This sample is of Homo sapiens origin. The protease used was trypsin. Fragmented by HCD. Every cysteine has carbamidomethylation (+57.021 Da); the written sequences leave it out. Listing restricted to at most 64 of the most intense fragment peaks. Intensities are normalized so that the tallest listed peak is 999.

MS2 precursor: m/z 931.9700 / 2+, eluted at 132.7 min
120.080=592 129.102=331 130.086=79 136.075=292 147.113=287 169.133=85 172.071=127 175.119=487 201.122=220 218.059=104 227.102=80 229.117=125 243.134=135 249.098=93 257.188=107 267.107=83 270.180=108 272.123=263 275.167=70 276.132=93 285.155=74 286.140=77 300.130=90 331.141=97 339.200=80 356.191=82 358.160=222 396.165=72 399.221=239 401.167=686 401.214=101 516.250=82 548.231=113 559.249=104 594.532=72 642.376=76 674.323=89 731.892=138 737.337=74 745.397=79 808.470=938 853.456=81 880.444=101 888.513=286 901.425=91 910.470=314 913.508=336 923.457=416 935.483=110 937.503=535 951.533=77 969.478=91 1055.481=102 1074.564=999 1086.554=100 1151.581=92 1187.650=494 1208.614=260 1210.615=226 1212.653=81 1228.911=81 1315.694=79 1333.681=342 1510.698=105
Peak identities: 120.080 immonium F, 136.075 immonium Y, 175.119 y1, 227.102 internal EP, 243.134 internal LE, 249.098 internal HE-H2O, 267.107 internal HE, 272.123 b2, 276.132 internal FQ, 401.167 b3, 548.231 b4, 731.892 y11++, 808.470 y6, 923.457 precursor-NH3++, 937.503 y7, 1055.481 b8, 1074.564 y8, 1187.650 y9, 1315.694 y10
Putative peptide: (carb)-DLEFQLHEPFLLYR (0.99)
Elemental formula: C88H127N21O24
Calculated monoisotopic mass: 1861.9363 Da
Explained intensity: 52%
Protein: mRNA-decapping enzyme 1A (DCP1A, Q9NPI6)
Neutral mass: 1861.925 Da
Order not fixed by the main ion series: D1-L2, P9-Y13